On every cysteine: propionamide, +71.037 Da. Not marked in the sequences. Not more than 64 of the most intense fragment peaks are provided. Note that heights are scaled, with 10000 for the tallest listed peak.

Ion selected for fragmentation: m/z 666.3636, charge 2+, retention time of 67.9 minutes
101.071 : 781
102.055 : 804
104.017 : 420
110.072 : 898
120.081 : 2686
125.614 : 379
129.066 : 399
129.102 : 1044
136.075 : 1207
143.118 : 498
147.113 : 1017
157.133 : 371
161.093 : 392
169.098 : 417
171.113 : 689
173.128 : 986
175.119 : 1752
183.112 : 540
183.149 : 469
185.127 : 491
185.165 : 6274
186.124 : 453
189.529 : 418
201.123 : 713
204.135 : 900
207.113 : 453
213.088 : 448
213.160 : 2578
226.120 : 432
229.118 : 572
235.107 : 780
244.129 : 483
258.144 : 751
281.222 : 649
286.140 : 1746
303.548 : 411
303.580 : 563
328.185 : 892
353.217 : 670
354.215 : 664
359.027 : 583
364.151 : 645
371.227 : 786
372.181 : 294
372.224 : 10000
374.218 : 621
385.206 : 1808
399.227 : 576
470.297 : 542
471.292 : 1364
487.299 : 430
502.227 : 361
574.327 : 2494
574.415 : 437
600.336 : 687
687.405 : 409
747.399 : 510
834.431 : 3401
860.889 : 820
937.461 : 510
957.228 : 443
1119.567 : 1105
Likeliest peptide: VLN(deam)GISFEVPAGK
Reliability: 0.99
PTMs: deamidation on N3
Formula: C61H98N14O19
Error: -0.5 ppm
Share of listed intensity explained: 72%
Bonds covered: 10 of 12
Source protein: Iron-sulfur clusters transporter ABCB7, mitochondrial (ABCB7, E1BPL3)
Location: 487-499
Taxon: Bos taurus
Precursor neutral mass: 1330.713 Da
Annotation: 101.071 [internal AG-CO], 102.055 [immonium E], 120.081 [immonium F], 129.066 [internal AG], 129.102 [y1-H2O], 143.118 [internal GI-CO], 147.113 [y1], 169.098 [internal PA], 171.113 [internal GI], 173.128 [internal IS-CO], 183.112 [internal IS-H2O], 185.165 [a2], 186.124 [y2-H2O], 201.123 [internal IS], 204.135 [y2], 207.113 [internal SF-CO], 213.160 [b2], 226.120 [internal PAG], 229.118 [internal LN(deam)], 235.107 [internal SF], 258.144 [y3-NH3], 286.140 [internal LN(deam)G], 328.185 [b3], 354.215 [y4-H2O], 364.151 [internal SFE], 372.224 [y4], 385.206 [b4], 399.227 [internal LN(deam)GI], 471.292 [y5], 600.336 [y6], 747.399 [y7], 834.431 [y8], 1119.567 [y11]

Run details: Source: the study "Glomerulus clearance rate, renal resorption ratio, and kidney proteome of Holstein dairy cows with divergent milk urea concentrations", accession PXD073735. In terms of species, the sample is from Bos taurus. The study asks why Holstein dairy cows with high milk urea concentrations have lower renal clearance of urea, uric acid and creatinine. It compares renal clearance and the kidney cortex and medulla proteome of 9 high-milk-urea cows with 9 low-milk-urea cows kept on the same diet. Protein cleavage by trypsin. Measurements were performed with Q Exactive HF as the instrument.